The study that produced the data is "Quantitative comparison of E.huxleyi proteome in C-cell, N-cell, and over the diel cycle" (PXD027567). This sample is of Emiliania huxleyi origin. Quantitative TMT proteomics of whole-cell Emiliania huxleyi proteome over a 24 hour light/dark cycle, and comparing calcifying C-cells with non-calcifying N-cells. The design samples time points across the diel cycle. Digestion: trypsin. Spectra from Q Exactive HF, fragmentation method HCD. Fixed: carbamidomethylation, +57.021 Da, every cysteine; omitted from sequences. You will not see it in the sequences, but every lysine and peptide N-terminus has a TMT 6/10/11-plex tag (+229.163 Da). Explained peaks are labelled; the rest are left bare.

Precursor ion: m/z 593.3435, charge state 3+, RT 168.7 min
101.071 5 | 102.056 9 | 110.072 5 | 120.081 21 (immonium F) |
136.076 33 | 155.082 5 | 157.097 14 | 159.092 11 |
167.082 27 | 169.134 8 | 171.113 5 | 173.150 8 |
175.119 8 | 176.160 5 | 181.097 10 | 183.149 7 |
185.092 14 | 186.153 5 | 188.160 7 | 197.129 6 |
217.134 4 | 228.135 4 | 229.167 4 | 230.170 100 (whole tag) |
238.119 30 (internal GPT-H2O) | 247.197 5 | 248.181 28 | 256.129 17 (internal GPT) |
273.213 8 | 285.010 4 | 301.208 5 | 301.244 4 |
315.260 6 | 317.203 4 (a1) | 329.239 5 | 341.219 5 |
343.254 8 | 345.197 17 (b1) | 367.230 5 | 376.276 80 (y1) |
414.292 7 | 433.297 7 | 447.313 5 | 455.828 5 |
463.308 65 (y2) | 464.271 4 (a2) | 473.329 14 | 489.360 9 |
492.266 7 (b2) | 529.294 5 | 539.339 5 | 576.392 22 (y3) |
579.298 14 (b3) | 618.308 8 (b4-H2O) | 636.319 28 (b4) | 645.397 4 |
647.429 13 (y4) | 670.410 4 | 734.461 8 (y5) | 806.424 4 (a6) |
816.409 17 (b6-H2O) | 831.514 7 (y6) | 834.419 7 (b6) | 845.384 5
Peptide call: DFSGPTLPSALSK (prob. 0.99)
Modified residues: only the fixed ones | Formula: C75[13C]8H134N16[15N]2O24 | Calculated mass: 1777.0027 Da | Intensity explained: 57% | Cleavages seen: 11 of 12 | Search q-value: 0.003 | Protein: Uncharacterized protein (EHUX00137_LOCUS48566, R1DB74) | Cleavage: one end was not made by the enzyme